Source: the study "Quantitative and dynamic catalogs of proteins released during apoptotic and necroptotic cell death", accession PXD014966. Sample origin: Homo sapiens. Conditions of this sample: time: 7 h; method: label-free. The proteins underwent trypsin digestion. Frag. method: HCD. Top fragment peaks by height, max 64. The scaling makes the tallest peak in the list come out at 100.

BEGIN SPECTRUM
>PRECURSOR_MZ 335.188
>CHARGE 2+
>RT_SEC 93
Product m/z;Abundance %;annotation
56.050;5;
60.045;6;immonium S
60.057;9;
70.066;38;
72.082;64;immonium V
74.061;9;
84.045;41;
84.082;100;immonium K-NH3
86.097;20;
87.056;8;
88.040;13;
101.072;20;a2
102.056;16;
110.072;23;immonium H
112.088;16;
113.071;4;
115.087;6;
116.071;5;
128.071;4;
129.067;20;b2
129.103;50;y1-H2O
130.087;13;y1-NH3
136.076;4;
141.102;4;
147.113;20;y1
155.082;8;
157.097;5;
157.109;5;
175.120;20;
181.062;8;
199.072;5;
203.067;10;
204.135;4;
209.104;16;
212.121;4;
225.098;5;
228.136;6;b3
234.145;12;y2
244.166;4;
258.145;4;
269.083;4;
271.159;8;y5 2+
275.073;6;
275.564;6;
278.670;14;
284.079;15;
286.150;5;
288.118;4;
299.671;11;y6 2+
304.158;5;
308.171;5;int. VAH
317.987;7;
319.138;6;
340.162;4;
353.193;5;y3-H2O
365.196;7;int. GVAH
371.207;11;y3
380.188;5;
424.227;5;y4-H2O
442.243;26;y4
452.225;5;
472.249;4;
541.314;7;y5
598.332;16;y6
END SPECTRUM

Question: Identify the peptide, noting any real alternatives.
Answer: AGVAHSK (very strong, 99%)